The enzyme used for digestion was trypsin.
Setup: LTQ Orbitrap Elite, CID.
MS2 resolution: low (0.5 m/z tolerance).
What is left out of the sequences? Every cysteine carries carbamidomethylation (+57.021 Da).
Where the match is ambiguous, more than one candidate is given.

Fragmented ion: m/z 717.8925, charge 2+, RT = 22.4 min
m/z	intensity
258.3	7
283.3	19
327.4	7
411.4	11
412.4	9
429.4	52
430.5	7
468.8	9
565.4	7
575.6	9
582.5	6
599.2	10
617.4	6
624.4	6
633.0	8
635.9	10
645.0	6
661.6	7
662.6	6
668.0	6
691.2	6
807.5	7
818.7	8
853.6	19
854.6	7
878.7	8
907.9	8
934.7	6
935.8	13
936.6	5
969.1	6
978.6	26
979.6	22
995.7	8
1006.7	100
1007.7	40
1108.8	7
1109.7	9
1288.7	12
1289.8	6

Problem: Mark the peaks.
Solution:
  429.4 y4
  853.6 y10
  1108.8 y13 +PGT
  633.0 y14^2 +R
  327.4 b3 +LGR
  582.5 b6 +PGT
  807.5 b9 +PGA
  878.7 b10 +A
  935.8 b11 +G
  1006.7 b12 +A
  1288.7 b15 +PGQ
  645.0 b15^2
  258.3 y2-NH3
  411.4 y4-H2O
  565.4 b6-NH3
  978.6 a12
  430.5 y4 M+1
  854.6 y10 M+1
  1007.7 b12 M+1
  1289.8 b15 M+1

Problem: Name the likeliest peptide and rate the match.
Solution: LGRPGTPGAAGAPGQK (99%)

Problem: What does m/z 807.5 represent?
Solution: It is b9 at m/z 807.5: the first 9 residues (LGRPGTPGA), charge 1+.

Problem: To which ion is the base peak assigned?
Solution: The ion b12 accounts for m/z 1006.7: the first 12 residues (LGRPGTPGAAGA), charge 1+.